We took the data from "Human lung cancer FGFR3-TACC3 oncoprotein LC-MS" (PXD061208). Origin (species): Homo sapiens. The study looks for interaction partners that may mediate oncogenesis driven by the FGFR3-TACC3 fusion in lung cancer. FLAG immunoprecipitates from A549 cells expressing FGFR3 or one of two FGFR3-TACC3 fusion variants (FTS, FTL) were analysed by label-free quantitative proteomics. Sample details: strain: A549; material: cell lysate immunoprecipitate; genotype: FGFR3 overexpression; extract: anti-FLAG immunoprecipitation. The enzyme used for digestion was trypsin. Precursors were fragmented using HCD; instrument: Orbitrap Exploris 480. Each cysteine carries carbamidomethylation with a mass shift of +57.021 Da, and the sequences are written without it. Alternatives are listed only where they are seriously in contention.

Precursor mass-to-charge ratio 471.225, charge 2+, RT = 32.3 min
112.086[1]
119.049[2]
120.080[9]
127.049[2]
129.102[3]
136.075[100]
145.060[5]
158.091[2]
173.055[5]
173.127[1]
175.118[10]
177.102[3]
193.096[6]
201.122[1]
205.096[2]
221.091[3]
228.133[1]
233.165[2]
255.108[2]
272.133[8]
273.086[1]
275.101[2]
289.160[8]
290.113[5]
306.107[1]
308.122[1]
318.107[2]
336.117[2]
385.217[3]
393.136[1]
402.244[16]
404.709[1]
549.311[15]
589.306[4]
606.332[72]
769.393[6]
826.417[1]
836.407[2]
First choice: N(deam)GYGFINR
Match confidence: firm, 99%
Also possible: none found
Modifications: deamidation on N1
Matched intensity: 92%
Neutral mass: 940.435 Da
Stretches of unproven order: none
Assignments:
136.075,imm Y
606.332,y_5
402.244,y_3
549.311,y_4
175.118,y_1
120.080,imm F
272.133,y_2-NH3
289.160,y_2
193.096,int. GY-CO
769.393,y_6
145.060,a_2
173.055,b_2
589.306,y_5-NH3
221.091,int. GY
385.217,y_3-NH3
177.102,int. GF-CO
336.117,b_3
205.096,int. GF
318.107,b_3-H2O
158.091,y_1-NH3
826.417,y_7
112.086,imm R-NH3
393.136,b_4
228.133,int. IN
308.122,a_3